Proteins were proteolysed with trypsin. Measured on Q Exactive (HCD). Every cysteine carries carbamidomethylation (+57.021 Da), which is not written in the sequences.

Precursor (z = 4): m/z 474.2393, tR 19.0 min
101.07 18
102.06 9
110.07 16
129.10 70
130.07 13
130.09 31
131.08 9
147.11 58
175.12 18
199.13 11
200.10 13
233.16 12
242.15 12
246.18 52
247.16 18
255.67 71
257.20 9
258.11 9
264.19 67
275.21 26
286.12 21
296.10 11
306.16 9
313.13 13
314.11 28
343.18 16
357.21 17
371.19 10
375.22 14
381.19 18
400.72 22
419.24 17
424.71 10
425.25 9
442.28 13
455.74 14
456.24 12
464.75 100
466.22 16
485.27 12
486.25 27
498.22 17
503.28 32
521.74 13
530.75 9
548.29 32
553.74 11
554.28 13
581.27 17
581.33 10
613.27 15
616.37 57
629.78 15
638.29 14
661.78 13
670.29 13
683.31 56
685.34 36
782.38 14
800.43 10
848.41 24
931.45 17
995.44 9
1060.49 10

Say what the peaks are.
mz,ion
175.12,y1 +R
306.16,y2 +M
419.24,y3 +I
548.29,y4 +E
685.34,y5 +H
343.18,y5++
848.41,y6 +Y
424.71,y6++
995.44,y7 +M[+15.9949]
498.22,y7++
613.27,y9++ +TE
670.29,y10++ +N
257.20,b2 +KK
129.10,b2++
442.28,b4 +NA
931.45,y7-CH4SO
466.22,y7-CH4SO++
1060.49,y8-CH4SO
553.74,y8-H2O++
581.27,y9-CH4SO++
638.29,y10-CH4SO++
661.78,y10-NH3++
425.25,b4-NH3
102.06,E immonium
110.07,H immonium

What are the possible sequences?
  KKNAINTEM[+15.9949]YHEIMR (confident, 99%)

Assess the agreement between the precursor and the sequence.
Expected m/z 474.2382; deviation +2.3 ppm.